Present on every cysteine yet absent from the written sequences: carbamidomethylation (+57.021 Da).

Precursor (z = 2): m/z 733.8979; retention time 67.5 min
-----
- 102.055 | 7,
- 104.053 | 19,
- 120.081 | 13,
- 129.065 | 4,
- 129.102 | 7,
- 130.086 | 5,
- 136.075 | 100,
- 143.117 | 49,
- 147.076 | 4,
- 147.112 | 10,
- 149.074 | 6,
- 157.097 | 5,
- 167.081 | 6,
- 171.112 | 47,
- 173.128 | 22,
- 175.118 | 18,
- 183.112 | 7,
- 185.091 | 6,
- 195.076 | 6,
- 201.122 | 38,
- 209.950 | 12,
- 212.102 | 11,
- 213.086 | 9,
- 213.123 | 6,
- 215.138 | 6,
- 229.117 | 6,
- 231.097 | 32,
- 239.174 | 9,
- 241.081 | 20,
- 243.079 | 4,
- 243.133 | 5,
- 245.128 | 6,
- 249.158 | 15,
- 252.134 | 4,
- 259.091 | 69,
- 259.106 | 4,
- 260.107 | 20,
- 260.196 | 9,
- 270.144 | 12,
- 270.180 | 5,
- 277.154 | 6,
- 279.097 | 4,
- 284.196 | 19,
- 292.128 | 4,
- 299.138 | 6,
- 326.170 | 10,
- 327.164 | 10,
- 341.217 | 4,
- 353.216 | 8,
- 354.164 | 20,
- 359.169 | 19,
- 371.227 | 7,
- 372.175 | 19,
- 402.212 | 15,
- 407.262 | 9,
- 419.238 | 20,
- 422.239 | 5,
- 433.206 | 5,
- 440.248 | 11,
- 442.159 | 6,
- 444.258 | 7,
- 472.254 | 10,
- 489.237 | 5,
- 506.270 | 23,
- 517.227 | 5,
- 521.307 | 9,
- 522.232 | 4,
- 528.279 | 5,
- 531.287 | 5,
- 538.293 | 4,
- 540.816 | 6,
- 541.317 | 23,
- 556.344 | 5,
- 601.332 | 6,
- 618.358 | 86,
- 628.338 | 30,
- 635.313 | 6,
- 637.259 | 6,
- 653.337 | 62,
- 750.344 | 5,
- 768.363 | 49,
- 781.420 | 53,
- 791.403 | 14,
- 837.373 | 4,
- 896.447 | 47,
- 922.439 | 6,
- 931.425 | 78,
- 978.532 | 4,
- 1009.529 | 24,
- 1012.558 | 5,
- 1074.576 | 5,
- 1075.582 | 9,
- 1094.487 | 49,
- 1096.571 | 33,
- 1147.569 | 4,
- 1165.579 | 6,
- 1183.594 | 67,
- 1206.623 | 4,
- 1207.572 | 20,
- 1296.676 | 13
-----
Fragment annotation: 147.112 = y(1) | 260.196 = y(2) | 407.262 = y(3) | 521.307 = y(4) | 618.358 = y(5) | 781.420 = y(6) | 896.447 = y(7) | 1009.529 = y(8) | 1096.571 = y(9) | 1183.594 = y(10) | 1296.676 = y(11) | 171.112 = b(2) | 284.196 = b(3) | 371.227 = b(4) | 129.102 = y(1)-H2O | 130.086 = y(1)-NH3 | 601.332 = y(5)-NH3 | 1165.579 = y(10)-H2O | 353.216 = b(4)-H2O | 440.248 = b(5)-H2O | 143.117 = a(2) | 359.169 = internal-PNF | 472.254 = internal-PNFL | 522.232 = internal-YPNF | 120.081 = immonium F | 136.075 = immonium Y
Putative IDs:
  GIISSIDYPNFLK	secure, 99%
Molecular formula: C69H107N15O20 | Precursor error: -0.3 ppm | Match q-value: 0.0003 | From protein: High mobility group protein 20A-like isoform X1 (LOC116308220, A0A6P8J391) | Position in protein: 350-362 | Measured neutral mass: 1465.781 Da
Likely also present: DLYANTVLSGGSTMYPGIADR [z=3] - 175.118 = y(1) | 229.117 = b(2) | 531.287 = y(5) | 628.338 = y(6) | 791.403 = y(7) | 922.439 = y(8)

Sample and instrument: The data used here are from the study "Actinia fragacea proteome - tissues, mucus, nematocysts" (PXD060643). Organism: Actinia fragacea. Recorded for this sample: extract: SDT buffer protein extract, trypsin digest. Protease for the digest: trypsin. MS/MS acquired on Q Exactive HF.